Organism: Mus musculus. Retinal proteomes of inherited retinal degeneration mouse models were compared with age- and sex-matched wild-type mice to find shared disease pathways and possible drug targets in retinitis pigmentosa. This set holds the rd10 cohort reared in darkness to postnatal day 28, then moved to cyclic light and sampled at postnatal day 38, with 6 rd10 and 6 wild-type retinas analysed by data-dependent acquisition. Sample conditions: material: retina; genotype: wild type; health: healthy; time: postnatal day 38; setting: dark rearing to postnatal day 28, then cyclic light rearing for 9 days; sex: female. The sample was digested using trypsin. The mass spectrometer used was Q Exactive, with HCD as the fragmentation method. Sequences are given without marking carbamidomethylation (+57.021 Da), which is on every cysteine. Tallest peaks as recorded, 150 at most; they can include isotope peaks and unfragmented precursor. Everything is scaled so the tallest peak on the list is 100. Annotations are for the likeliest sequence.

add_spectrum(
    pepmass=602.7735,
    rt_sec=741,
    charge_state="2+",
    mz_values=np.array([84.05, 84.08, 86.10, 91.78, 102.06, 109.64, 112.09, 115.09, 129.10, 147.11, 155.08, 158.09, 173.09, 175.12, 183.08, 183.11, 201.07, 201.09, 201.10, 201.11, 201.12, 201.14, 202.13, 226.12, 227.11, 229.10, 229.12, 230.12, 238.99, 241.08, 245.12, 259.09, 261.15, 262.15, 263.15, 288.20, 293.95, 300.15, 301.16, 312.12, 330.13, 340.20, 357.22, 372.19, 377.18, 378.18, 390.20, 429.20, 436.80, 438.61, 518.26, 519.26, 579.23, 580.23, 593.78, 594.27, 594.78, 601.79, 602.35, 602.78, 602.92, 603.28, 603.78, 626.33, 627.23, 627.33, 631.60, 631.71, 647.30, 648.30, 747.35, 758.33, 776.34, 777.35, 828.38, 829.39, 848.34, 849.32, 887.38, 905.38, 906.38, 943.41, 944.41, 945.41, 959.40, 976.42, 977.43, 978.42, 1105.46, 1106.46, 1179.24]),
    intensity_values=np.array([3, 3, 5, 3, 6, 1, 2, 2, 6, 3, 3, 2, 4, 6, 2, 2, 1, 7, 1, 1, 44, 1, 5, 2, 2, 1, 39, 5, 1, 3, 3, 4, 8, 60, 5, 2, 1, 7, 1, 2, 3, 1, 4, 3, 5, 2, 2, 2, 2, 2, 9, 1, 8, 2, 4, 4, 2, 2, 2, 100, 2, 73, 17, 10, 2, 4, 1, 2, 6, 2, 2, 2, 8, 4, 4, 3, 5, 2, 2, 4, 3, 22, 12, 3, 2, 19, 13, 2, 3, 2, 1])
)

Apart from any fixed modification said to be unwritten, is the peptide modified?
No, none to report.

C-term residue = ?
K, that is, lysine.

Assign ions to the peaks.
147.11  y1 +K
261.15  y2 +N
390.20  y3 +E
518.26  y5 +GA
647.30  y6 +E
776.34  y7 +E
905.38  y8 +E
976.42  y9 +A
1105.46  y10 +E
229.12  b2 +VE
300.15  b3 +A
429.20  b4 +E
129.10  y1-H2O
372.19  y3-H2O
758.33  y7-H2O
887.38  y8-H2O
959.40  y9-NH3
201.12  a2
173.09  int. EA-CO
183.08  int. EA-H2O
201.09  int. EA
241.08  int. EE-H2O
259.09  int. EE
312.12  int. EAE-H2O
330.13  int. EAE
84.05  immonium E-H2O
84.08  immonium K-NH3
102.06  immonium E
202.13  a2 iso1
230.12  b2 iso1
301.16  b3 iso1
519.26  y5 iso1
648.30  y6 iso1
777.35  y7 iso1
906.38  y8 iso1
977.43  y9 iso1
1106.46  y10 iso1

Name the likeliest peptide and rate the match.
VEAEEEGAENK
Conf.: 0.90
Also possible: none
Likely interfering peptide: ISRPGDSDDSR, charge 2, m/z 602.78; its peaks: y1 175.12, y2 262.15, b3 357.22, y3 377.18, y5 579.23, b6 626.33, b8 828.38, y8 848.34, b9 943.41